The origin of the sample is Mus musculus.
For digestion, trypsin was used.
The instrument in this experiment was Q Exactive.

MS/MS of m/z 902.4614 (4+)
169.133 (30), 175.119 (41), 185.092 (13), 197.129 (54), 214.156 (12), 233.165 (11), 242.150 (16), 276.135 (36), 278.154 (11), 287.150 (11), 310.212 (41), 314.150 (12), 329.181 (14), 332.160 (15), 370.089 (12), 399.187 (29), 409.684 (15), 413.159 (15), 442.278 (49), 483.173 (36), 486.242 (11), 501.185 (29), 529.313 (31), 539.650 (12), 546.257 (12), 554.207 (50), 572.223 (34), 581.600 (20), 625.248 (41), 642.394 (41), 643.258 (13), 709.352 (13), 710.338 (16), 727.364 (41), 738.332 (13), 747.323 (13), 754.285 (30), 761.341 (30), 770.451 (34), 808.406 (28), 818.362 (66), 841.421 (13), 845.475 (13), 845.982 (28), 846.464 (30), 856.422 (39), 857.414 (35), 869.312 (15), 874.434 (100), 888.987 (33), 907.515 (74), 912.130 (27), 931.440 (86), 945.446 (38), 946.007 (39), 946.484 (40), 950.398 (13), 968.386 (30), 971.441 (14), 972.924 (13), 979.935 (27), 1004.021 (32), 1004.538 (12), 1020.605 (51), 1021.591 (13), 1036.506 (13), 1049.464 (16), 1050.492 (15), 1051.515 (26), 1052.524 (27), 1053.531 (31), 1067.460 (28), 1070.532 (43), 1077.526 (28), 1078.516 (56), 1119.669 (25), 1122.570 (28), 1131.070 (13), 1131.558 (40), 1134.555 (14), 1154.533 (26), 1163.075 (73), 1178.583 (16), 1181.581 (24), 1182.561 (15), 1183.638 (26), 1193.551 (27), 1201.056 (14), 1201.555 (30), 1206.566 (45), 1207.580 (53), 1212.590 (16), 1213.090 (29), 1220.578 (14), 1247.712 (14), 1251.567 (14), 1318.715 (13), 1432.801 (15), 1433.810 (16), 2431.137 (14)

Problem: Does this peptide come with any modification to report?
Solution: Yes, it is modified: oxidation on M15.

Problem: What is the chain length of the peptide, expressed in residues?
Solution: 34 residues in total.

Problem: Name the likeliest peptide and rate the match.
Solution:
1. QLSPTEAFPVLVGDM[Oxidation]DNSGSLNAQVIHQLSPGLR (confidence 0.99)

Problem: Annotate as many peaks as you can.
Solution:
175.119 y1
442.278 y4
529.313 y5
642.394 y6
770.451 y7
907.515 y8
1020.605 y9
1119.669 y10
1247.712 y11
1432.801 y13
845.475 y16^2
888.987 y17^2
946.007 y18^2
1134.555 y21^2
1163.075 y22^2
1212.590 y23^2
1122.570 y32^3
242.150 b2
329.181 b3
727.364 b7
874.434 b8
1070.532 b10
1183.638 b11
1131.070 y22-CH4SO^2
1154.533 y22-NH3^2
709.352 b7-H2O
710.338 b7-NH3
856.422 b8-H2O
857.414 b8-NH3
1052.524 b10-H2O
1053.531 b10-NH3
214.156 a2
310.212 internal-PVL
399.187 internal-PTEA
546.257 internal-PTEAF
1213.090 y23^2+i
1433.810 y13+i

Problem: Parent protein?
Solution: Mitochondrial import receptor subunit TOM40 homolog (Tomm40, Q9QYA2), residues 140 to 173.

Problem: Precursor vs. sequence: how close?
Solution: m/z (calc) = 902.4610; error = +0.5 ppm.

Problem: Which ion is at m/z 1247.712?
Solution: Peak at m/z 1247.712, assigned y11: the last 11 residues (QVIHQLSPGLR), charge 1+.